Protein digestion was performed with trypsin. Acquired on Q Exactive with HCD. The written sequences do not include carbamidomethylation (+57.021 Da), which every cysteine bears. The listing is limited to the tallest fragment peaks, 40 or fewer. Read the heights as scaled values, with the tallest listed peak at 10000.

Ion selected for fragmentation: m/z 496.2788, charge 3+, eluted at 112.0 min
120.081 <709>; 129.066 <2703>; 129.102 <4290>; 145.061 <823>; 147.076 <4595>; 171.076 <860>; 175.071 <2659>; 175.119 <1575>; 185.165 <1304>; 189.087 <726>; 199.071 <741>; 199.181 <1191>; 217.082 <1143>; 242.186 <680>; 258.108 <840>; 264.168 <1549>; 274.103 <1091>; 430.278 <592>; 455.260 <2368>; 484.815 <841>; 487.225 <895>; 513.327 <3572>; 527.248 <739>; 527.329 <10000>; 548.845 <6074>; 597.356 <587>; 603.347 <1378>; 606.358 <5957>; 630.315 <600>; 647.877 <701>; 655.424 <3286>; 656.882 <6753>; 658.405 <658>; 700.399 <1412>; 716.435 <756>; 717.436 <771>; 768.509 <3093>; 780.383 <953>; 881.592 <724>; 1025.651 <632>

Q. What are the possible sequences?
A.
- SSTDAGSLLKPALAR	high

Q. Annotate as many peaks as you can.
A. 527.33 (y5), 656.88 (y13^2), 548.85 (y11^2), 606.36 (y12^2), 147.08 (a2), 513.33 (y10^2), 655.42 (y6), 768.51 (y7), 129.07 (int AG), 175.07 (b2), 175.12 (y1), 264.17 (y5^2), 700.40 (y14^2), 217.08 (int TD), 171.08 (int ST-18), 484.82 (y9^2), 258.11 (b3-18), 145.06 (int GS), 199.07 (int TD-18), 189.09 (int ST), 881.59 (y8), 647.88 (y13-18^2), 242.19 (int LK), 1025.65 (y10), 430.28 (y4), 597.36 (y12-18^2)

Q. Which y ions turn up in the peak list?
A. y1, y4, y5, y6, y7, y8, y9, y10, y11, y12, y13 and y14.

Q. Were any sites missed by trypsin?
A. No.

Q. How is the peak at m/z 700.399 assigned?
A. It is y14^2 at m/z 700.399: the last 14 residues (STDAGSLLKPALAR), charge 2+.